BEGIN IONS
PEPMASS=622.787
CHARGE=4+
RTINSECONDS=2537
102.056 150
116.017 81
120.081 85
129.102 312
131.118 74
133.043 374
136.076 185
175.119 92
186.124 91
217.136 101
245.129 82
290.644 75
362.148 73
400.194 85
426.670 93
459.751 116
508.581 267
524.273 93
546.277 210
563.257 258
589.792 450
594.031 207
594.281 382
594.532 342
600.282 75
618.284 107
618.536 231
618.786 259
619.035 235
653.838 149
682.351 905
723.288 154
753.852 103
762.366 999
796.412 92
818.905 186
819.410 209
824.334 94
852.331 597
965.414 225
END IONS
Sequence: DRQYC[+57.0215]ELC[+57.0215]GKMENLLRC[+57.0215]SR
Estimated probability: 0.99
Theoretical neutral mass: 2487.1239 Da
Explained intensity: 89%
Bonds covered: 12 of 18
Protein match: Egl nine homolog 1 (EGLN1, Q9GZT9)
Taxon: Homo sapiens
Observed mass: 2487.119 Da
Order taken from the database: R2-Q3, N13-S18
Assigned peaks: 102.056 (imm E) | 133.043 (imm C(cam)) | 136.076 (imm Y) | 175.119 (y1+) | 186.124 (internal-GK) | 362.148 (b5++) | 400.194 (b3+) | 426.670 (b6++) | 459.751 (y7++) | 508.581 (y12+++) | 524.273 (y8++) | 546.277 (y13+++) | 563.257 (b4+) | 589.792 (y9++) | 594.031 (y18++++) | 594.281 (y18++++ M+1) | 594.532 (y18++++ M+2) | 618.284 (prec-H2O++++) | 618.536 (prec-NH3++++) | 618.786 (prec-NH3++++ M+1) | 619.035 (prec-NH3++++ M+2) | 653.838 (y10++) | 682.351 (y11++) | 723.288 (b5+) | 753.852 (y12-NH3++) | 762.366 (y12++) | 818.905 (y13++) | 819.410 (y13++ M+1) | 824.334 (a6+) | 852.331 (b6+) | 965.414 (b7+)

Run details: In terms of species, the sample is from Homo sapiens. Experimental condition: strain: HEK293T; medium: DMEM with 10% fetal calf serum and 2 mM glutamine; method: Q Exactive, HCD, label-free. The protease used was trypsin. Dissociation method: HCD.